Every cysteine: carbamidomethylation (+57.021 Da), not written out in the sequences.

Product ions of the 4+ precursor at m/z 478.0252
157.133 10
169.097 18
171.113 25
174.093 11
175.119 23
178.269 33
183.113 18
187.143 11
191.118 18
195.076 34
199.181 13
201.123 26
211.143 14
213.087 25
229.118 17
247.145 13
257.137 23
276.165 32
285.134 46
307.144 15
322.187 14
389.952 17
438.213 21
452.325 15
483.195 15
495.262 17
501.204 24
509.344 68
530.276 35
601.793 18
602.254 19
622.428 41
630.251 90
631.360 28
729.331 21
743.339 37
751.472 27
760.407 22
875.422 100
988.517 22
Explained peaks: y7^2+ = 438.213, b4 = 452.325, b5 = 509.344, y9^2+ = 530.276, b6 = 622.428, y5 = 631.360, b7 = 751.472, y6 = 760.407, y7 = 875.422, y8 = 988.517
Top hit: KPLLGLEVALDESHFLK
ID confidence: 99%
Next best: none
Mods: none; Share of listed intensity explained: 35%; Cleavages seen: 9 of 16; Measured neutral mass: 1908.072 Da; Order taken from the database: K1-L4, S13-K17

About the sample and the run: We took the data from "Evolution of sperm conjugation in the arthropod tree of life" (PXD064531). Sample details: organism: Cuerna striata; material: spermatostyles (pooled from several males); extract: SDS-PAGE gel slice, in-gel tryptic digest; fraction: gel slice 2. The digesting enzyme was trypsin. Acquisition was done on Orbitrap Fusion Lumos.